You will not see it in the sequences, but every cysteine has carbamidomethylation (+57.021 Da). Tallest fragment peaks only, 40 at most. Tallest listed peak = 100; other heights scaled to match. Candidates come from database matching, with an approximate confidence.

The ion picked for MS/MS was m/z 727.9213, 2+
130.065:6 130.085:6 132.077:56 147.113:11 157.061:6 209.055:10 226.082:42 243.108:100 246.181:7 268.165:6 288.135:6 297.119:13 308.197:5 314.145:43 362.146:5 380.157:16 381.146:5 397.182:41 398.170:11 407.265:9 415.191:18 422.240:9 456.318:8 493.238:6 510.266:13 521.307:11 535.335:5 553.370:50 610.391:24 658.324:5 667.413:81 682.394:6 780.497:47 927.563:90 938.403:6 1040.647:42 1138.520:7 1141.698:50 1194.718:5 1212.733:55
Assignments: [(147.113, "y1+ +K"), (246.181, "y2+ +V"), (456.318, "y4+ +PL"), (553.370, "y5+ +P"), (610.391, "y6+ +G"), (667.413, "y7+ +G"), (780.497, "y8+ +L"), (927.563, "y9+ +F"), (1040.647, "y10+ +I"), (1141.698, "y11+ +T"), (1212.733, "y12+ +A"), (243.108, "b2+ +NQ"), (314.145, "b3+ +A"), (415.191, "b4+ +T"), (130.085, "y1-NH3+"), (1194.718, "y12-H2O+"), (226.082, "b2-NH3+"), (297.119, "b3-NH3+"), (397.182, "b4-H2O+"), (398.170, "b4-NH3+"), (510.266, "b5-H2O+"), (658.324, "b6-NH3+"), (308.197, "int(PPL)"), (407.265, "int(PPLV)")]
Top hit: NQATIFLGGPPLVK (0.99)
Monoisotopic mass: 1453.8293 Da | Error: -0.9 ppm | Share of listed intensity explained: 83% | Cleavages seen: 11 of 13 | Organism: Legionella pneumophila | Residues whose order the peaks leave open: N1-Q2, P11-L12

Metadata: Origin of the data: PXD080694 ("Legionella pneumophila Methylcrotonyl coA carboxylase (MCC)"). Species in the dataset: Legionella pneumophila subsp. pneumophila and Legionella pneumophila subsp. pneumophila str. Philadelphia 1. Sample conditions: strain: Philadelphia 1 (ATCC 33152); extract: StrepXT affinity purification, SDS-PAGE gel band. Enzymatic digestion was performed using trypsin. MS instrument: Orbitrap Exploris 240.